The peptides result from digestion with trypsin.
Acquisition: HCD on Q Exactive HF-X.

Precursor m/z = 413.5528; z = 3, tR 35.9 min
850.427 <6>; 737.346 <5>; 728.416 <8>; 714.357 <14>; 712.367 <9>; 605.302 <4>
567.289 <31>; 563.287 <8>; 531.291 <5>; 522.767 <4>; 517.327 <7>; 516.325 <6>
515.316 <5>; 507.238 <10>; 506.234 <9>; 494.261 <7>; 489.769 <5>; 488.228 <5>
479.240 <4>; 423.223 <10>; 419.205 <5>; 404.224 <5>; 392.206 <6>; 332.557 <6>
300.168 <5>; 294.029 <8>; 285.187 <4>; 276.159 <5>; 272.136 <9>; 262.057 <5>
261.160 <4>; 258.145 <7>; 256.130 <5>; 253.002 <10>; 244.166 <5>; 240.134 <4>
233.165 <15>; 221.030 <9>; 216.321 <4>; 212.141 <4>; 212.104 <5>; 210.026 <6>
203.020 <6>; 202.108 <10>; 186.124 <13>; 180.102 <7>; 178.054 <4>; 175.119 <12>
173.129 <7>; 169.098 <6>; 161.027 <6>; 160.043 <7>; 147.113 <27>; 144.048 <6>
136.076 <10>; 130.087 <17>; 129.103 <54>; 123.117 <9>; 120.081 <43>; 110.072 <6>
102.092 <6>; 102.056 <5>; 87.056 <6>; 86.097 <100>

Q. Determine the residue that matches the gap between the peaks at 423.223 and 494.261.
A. The gap comes to 71.038. The residue that fits is alanine (A), residue mass 71.037.

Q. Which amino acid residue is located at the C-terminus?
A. K, that is, lysine.

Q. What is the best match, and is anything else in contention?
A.
1. LM[Oxidation]KLDQAFEK | 0.99

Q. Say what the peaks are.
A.
y1 147.11
y2 276.16
y3 423.22
y4 494.26
y6 737.35
y7 850.43
y8(2+) 489.77
y9(2+) 563.29
y1-H2O 129.10
y1-NH3 130.09
y2-H2O 258.15
y5-NH3 605.30
b5-H2O(2+) 300.17
imm. L/I 86.10
imm. E 102.06
imm. F 120.08

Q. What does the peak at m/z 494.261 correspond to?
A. m/z 494.261 is due to y4, that is, the last 4 residues (AFEK), charge 1+.